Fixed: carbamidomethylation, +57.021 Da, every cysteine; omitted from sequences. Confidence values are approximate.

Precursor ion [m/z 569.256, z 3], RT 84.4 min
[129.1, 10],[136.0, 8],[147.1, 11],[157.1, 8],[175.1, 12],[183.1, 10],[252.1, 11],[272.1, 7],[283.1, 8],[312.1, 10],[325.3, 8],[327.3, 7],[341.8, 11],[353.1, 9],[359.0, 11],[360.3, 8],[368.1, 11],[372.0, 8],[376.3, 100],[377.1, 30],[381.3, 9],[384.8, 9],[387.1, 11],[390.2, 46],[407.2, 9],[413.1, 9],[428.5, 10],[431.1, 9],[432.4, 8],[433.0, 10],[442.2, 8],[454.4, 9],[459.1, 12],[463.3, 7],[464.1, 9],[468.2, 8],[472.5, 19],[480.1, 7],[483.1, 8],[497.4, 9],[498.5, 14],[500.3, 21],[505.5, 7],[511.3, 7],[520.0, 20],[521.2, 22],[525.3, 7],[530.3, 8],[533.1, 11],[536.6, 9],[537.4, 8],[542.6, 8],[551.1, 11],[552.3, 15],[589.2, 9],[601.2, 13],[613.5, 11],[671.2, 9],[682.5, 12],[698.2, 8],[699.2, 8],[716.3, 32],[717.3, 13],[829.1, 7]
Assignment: RDDILS[+79.9663]PIDCEHR
Match probability: 99%
Chemical formula: C66H109N22O27PS; Calculated mass: 1704.7291 Da; Share of listed intensity explained: 26%; Bonds covered: 7 of 12; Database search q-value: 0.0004; Source protein: tRNA threonylcarbamoyladenosine dehydratase 1 (TCD1, P38756); Residues: 254-266; Organism: Saccharomyces cerevisiae
Peak annotations:
[129.1, 10] = a1,[136.0, 8] = ?,[147.1, 11] = ?,[157.1, 8] = y1-H2O or y2^2+,[175.1, 12] = y1,[183.1, 10] = ?,[252.1, 11] = ?,[272.1, 7] = b2,[283.1, 8] = ?,[312.1, 10] = y2,[325.3, 8] = ?,[327.3, 7] = ?,[341.8, 11] = b6-H3PO4^2+,[353.1, 9] = ?,[359.0, 11] = ?,[360.3, 8] = ?,[368.1, 11] = ?,[372.0, 8] = ?,[376.3, 100] = ?,[377.1, 30] = ?,[381.3, 9] = ?,[384.8, 9] = ?,[387.1, 11] = b3,[390.2, 46] = b7-H3PO4^2+,[407.2, 9] = ?,[413.1, 9] = ?,[428.5, 10] = ?,[431.1, 9] = ?,[432.4, 8] = ?,[433.0, 10] = ?,[442.2, 8] = ?,[454.4, 9] = ?,[459.1, 12] = ?,[463.3, 7] = ?,[464.1, 9] = ?,[468.2, 8] = ?,[472.5, 19] = ?,[480.1, 7] = ?,[483.1, 8] = ?,[497.4, 9] = ?,[498.5, 14] = ?,[500.3, 21] = b4,[505.5, 7] = ?,[511.3, 7] = ?,[520.0, 20] = ?,[521.2, 22] = ?,[525.3, 7] = ?,[530.3, 8] = ?,[533.1, 11] = ?,[536.6, 9] = prec-H3PO4^3+,[537.4, 8] = ?,[542.6, 8] = ?,[551.1, 11] = ?,[552.3, 15] = ?,[589.2, 9] = ?,[601.2, 13] = y4,[613.5, 11] = ?,[671.2, 9] = ?,[682.5, 12] = ?,[698.2, 8] = y5-H2O or b11^2+,[699.2, 8] = ?,[716.3, 32] = y5,[717.3, 13] = y5 isotope,[829.1, 7] = ?

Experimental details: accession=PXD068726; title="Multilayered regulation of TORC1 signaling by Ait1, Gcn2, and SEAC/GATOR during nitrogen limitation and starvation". Sampled organism(s): Saccharomyces cerevisiae. For digestion, trypsin was used. Recorded on Orbitrap Fusion Lumos. Fragment tolerance: 0.5 m/z.